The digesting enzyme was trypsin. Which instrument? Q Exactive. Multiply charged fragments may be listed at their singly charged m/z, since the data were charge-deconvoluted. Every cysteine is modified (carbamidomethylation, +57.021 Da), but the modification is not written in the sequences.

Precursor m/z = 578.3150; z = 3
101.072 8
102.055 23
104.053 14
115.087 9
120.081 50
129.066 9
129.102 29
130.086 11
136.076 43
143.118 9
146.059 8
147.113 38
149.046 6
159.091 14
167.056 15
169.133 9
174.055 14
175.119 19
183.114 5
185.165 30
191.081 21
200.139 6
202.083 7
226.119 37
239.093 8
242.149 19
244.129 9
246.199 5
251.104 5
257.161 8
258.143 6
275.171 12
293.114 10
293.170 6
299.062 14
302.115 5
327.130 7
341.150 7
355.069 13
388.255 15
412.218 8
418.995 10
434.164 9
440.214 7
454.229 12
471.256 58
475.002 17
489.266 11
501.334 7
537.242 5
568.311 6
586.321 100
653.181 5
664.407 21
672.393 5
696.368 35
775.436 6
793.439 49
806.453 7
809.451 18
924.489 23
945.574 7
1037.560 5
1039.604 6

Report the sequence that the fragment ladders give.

The neutral mass is 1731.923 Da for the 3+ precursor at m/z 578.3150.

The y series goes from the C-terminus, and its starting value is water plus a proton (19.018):
y1 147.113: +128.095 = K
y2 275.171: +128.058 = Q
y3 388.255: +113.084 = L/I
y4 501.334: +113.079 = L/I
y5 664.407: +163.073 = Y
y6 793.439: +129.032 = E
y7 924.489: +131.050 = M
y8 1037.560: +113.071 = L/I
Last y -> MH+ (whole peptide): 695.37 = an unassigned stretch

From a start of one proton (1.007), the b ions read from the N-terminal end:
b2 244.129: +243.122 = a gap that could be D + K, or R + S
b4 471.256: +227.127 = a gap that could be A + R, or L/I + N, or Q + V
b5 568.311: +97.055 = P
b6 696.368: +128.057 = Q
b7 809.451: +113.083 = L/I

So far the sequence reads [243.122][227.127]PQLMEYLLQK, with masses in place of the unread parts. Each L may be isoleucine.

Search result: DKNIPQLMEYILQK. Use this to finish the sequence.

243.122 Da is DK, whose residues add up to 243.122.
227.127 Da is NI, whose residues add up to 227.127.
Calculated mass 1731.923 Da; observed 1731.923 Da.

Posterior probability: 99%
Annotated peaks:
y1: 147.113
y2: 275.171
y3: 388.255
y4: 501.334
y5: 664.407
y6: 793.439
y7: 924.489
y8: 1037.560
b2: 244.129
b4: 471.256
b5: 568.311
b6: 696.368
b7: 809.451
y1-H2O: 129.102
y1-NH3: 130.086
y2-H2O: 257.161
y2-NH3: 258.143
y6-H2O: 775.436
b2-H2O: 226.119
b4-NH3: 454.229
int QL: 242.149
int EY: 293.114
imm. Q: 101.072
imm. E: 102.055
imm. M: 104.053
imm. Y: 136.076